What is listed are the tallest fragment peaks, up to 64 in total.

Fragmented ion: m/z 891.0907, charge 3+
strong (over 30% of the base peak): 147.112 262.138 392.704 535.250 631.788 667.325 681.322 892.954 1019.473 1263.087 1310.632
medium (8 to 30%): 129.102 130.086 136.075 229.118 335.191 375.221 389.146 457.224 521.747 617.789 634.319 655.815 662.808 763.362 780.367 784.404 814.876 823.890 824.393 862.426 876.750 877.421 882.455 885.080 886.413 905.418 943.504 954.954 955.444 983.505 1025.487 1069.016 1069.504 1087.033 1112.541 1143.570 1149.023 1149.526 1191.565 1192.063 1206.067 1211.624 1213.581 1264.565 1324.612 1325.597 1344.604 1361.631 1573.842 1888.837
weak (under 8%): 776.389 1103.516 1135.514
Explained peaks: y1 +K (147.112), y2 +D (262.138), y3 +L (375.221), y4 +C[+57.0215] (535.250), y5 +V (634.319), y6 +E (763.362), y7 +V (862.426), y8 +Y (1025.487), y10 +TS (1213.581), y11 +P (1310.632), y11^2 (655.815), b5^2 (335.191), b6 +D (784.404), b6^2 (392.704), b7^2 +E (457.224), b8^2 +E (521.747), b10^2 +GY (631.788), b11 +V (1361.631), b11^2 (681.322), b13^2 +PT (780.367), b14^2 +S (823.890), b15^2 +Y (905.418), b16^2 +V (954.954), b17^2 +E (1019.473), b18^2 +V (1069.016), b19^2 +C[+57.0215] (1149.023), b21^2 +LD (1263.087), y1-H2O (129.102), y1-NH3 (130.086), b11-NH3 (1344.604), b14-H2O^2 (814.876), parent-H2O^3 (885.080), internal-VE (229.118), internal-EVC[+57.0215] (389.146), immonium Y (136.075), b14^2 iso1 (824.393), b19^2 iso1 (1149.526)
Candidate sequences:
  IRRNEDEEGYVPTSYVEVC[+57.0215]LDK: 0.99
Modified residues: carbamidomethylation on C19
Calculated monoisotopic mass: 2670.2595 Da
Protein match: Formin-binding protein 1 (FNBP1, Q96RU3)
Residues: 591-612
Organism: Homo sapiens
Precursor neutral mass: 2670.250 Da

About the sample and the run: Derived from Homo sapiens. The enzyme used for digestion was trypsin. Fragmentation method: HCD.